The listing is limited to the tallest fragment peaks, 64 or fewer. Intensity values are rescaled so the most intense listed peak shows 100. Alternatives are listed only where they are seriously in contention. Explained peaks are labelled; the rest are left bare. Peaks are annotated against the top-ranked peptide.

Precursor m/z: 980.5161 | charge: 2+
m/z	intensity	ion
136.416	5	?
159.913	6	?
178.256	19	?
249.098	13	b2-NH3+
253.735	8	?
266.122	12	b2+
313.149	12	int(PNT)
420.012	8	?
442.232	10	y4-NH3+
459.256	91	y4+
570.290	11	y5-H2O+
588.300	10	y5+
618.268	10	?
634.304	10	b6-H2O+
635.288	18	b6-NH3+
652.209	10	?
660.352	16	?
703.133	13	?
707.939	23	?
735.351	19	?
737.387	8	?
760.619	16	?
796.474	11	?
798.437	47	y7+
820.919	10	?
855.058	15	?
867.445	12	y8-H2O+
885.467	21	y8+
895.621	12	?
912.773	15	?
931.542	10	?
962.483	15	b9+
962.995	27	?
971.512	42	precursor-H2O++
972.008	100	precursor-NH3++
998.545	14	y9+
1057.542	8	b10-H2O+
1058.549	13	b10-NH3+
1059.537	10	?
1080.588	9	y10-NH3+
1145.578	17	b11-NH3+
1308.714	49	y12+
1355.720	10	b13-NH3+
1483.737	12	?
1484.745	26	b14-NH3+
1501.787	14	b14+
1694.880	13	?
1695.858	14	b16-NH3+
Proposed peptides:
1) QHGSNKPNVLSPIEPNTK - 0.90
Modifications: none; Precursor mass error: +0.1 ppm; Share of listed intensity explained: 67%; Bonds covered: 7 of 17; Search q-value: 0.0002; Order not shown by the fragments: Q1-H2, G3-K6, P7-V9, P12-I13, P15-K18

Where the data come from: Recorded for this sample: organism: Saccharomyces cerevisiae. The peptides result from digestion with trypsin. Precursors were fragmented using HCD.